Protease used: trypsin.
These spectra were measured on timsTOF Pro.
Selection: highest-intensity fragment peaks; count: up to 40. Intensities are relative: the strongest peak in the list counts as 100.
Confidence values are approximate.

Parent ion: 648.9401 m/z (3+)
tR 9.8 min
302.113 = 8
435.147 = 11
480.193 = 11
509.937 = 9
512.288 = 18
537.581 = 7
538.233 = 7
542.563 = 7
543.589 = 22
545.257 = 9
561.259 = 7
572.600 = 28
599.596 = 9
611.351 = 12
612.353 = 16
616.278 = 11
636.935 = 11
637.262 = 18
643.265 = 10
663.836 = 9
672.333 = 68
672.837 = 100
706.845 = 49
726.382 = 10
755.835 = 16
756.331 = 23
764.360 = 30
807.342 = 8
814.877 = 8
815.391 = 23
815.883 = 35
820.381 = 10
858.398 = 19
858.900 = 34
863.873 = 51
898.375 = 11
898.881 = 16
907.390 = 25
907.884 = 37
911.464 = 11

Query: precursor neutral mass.
1943.798 Da; that is (m/z − 1.00728) times 3.

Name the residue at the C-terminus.
R = arginine.

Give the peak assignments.
512.288 [y4] | 611.351 [y5 +V] | 726.382 [y6 +D] | 911.464 [y8 +GQ] | 672.333 [y12^2+] | 755.835 [y13^2+ +S[Phospho]] | 542.563 [y14^3+ +D] | 863.873 [y15^2+ +T] | 907.390 [y16^2+ +S] | 435.147 [b4] | 663.836 [y12-17^2+] | 706.845 [y13-98^2+] | 764.360 [y14-98^2+] | 814.877 [y15-98^2+] | 858.398 [y16-98^2+] | 898.375 [y16-18^2+] | 898.881 [y16-17^2+] | 302.113 [b3-18] | 616.278 [precursor-98^3+] | 643.265 [precursor-17^3+] | 672.837 [y12^2+ 13C] | 756.331 [y13^2+ 13C] | 858.900 [y16-98^2+ 13C] | 907.884 [y16^2+ 13C]

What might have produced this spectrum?
MSTDS[Phospho]PPTHGQDVHVTR
Confidence: firm, 98%